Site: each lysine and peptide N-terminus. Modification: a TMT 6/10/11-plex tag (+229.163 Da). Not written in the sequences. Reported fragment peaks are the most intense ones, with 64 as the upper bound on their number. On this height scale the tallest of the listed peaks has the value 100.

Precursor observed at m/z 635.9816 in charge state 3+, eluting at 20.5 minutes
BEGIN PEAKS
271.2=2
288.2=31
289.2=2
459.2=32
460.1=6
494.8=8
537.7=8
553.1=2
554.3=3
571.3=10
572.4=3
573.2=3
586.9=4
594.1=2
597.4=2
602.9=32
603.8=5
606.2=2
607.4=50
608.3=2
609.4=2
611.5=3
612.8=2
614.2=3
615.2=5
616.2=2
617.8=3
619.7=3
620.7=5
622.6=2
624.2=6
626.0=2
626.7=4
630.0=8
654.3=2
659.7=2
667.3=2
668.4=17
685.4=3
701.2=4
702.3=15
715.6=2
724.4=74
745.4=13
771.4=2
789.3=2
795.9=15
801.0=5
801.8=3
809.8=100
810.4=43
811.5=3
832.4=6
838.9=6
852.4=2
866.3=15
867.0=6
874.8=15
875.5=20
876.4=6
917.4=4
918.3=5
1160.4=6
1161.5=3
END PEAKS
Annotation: {"y2": 288.2, "y5": 571.3, "y6": 685.4, "y7": 832.4, "y8^2+": 494.8, "y10^2+": 602.9, "y13^2+": 724.4, "y15^2+": 810.4, "b3": 459.2, "b5": 573.2, "b6": 702.3, "b7": 789.3, "b8": 918.3, "b9^2+": 537.7, "b10^2+": 611.5, "b11^2+": 668.4, "b13^2+": 745.4, "b14^2+": 809.8, "b15^2+": 866.3, "y2-NH3": 271.2, "y5-NH3": 554.3, "precursor-H2O^3+": 630.0, "b3 isotope": 460.1, "y5 isotope": 572.4}
Best candidate: GGDGGESERFNPGELR
Conf.: almost certain
Chemical formula: C76[13C]4H125N24[15N]O29; Calculated monoisotopic mass: 1904.9180 Da; Precursor mass error: +2.6 ppm; Share of listed intensity explained: 67%; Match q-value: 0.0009; From protein: Transcription elongation regulator 1 (TCERG1, O14776); Taxon: Homo sapiens; Residues the ladder does not order: G2-D3, P12-G13

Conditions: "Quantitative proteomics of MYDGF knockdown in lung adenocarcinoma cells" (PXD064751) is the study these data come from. Species sampled: Homo sapiens. Proteins were cut into peptides with trypsin. Setup: Orbitrap Fusion Lumos, CID. Fragments were measured at unit resolution, so match them within 0.5 m/z.